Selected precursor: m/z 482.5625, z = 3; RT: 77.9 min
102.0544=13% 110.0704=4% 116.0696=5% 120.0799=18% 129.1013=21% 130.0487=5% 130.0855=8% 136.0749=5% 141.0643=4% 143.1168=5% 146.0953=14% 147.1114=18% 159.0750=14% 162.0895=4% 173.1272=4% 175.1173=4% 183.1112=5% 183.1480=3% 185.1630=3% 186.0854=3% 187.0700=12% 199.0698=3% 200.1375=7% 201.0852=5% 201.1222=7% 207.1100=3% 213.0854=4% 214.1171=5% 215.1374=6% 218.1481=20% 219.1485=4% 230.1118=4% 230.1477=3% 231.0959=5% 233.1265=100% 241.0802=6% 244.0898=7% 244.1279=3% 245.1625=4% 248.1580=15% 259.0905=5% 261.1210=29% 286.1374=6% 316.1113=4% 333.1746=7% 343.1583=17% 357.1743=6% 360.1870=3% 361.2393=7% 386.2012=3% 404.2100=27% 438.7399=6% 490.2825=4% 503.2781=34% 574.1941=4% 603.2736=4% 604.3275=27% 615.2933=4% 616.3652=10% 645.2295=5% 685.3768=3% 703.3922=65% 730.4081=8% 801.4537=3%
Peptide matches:
* DAEQ[Deamidated]EAANIVADAK (0.95)
Share of listed intensity explained: 35% | Organism: Blautia producta | Precursor neutral mass: 1444.666 Da | Stretches of unproven order: D1-A2, Q4-E5
Peaks accounted for: E immonium 102.0544 | y1-H2O 129.1013 | y1-NH3 130.0855 | y1 147.1114 | a2 159.0750 | b2 187.0700 | y2-H2O 200.1375 | y2-NH3 201.1222 | y2 218.1481 | internal VAD 286.1374 | b3 316.1113 | y3 333.1746 | internal VADA 357.1743 | y4-H2O 386.2012 | y4 404.2100 | y5 503.2781 | b5 574.1941 | y6 616.3652 | b6 645.2295 | y7 730.4081

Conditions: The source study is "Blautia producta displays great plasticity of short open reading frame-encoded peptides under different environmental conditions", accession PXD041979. The analysed material came from Blautia producta ATCC 27340 = DSM 2950. Sample conditions: strain: DSM 2950; genome: CP039126; material: cells; time: exponential phase; medium: YCFA; extract: low-molecular-weight fraction, basic depletion (ACN/TEAB). The enzyme used for digestion was trypsin. How were the ions fragmented? By HCD.